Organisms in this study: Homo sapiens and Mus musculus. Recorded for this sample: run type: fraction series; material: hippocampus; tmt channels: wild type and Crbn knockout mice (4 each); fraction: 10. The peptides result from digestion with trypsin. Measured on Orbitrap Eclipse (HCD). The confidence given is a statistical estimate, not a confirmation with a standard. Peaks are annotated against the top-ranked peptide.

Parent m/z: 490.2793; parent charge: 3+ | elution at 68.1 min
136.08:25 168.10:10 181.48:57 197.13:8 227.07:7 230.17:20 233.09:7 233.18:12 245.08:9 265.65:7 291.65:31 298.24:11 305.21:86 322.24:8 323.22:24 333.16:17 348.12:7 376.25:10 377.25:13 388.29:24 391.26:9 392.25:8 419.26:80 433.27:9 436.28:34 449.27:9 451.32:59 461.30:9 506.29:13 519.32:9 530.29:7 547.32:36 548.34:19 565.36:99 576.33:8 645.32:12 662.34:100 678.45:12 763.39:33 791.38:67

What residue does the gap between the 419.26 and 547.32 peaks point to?
The difference is 128.06, which corresponds to glutamine (Q), residue mass 128.06.

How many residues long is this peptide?
A total of 7 residues.

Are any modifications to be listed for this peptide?
Yes, the peptide carries a TMTpro tag on the N-terminus and a TMTpro tag on K7.

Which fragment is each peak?
b3 (662.34); y2 (565.36); tag ion (305.21); b1 (419.26); b4 (791.38); y1 (451.32); b2 (547.32); a4 (763.39); y2-NH3 (548.34); y3 (678.45); b3-NH3 (645.32); a1 (391.26); a2 (519.32); internal DE (245.08); b2-NH3 (530.29); internal DE-H2O (227.07)

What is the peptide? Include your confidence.
[TMTpro]-NQDEINK[TMTpro], high, 99%